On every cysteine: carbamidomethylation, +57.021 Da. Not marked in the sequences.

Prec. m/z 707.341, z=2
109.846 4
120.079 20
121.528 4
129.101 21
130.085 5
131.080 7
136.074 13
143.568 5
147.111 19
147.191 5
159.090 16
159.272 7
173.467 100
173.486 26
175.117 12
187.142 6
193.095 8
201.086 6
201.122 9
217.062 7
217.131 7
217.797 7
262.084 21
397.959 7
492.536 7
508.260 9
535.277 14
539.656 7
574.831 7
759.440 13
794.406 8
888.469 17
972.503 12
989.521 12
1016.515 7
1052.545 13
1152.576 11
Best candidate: M[Oxidation]NYTEAIEWLK
Match probability: 0.99
Formula: C64H96N14O20S
Explained intensity: 33%
Bonds covered: 5 of 10
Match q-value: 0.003
Order not fixed by the main ion series: M1-N2, A6-L10
Ions assigned: {"129.101": "y_1-H2O+", "130.085": "y_1-NH3+", "136.074": "immonium Y", "147.111": "y_1+", "159.090": "immonium W", "262.084": "b_2+", "759.440": "y_6+", "888.469": "y_7+", "972.503": "y_8-NH3+", "989.521": "y_8+", "1152.576": "y_9+"}

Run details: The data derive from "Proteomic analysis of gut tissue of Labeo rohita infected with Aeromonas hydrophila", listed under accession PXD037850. Sampled organism(s): Labeo rohita. Sample conditions: material: intestine tissue; treatment: vehicle (PBS injection); time: 48 hours post infection. Enzymatic digestion was performed using trypsin. These are HCD spectra acquired on Orbitrap Fusion.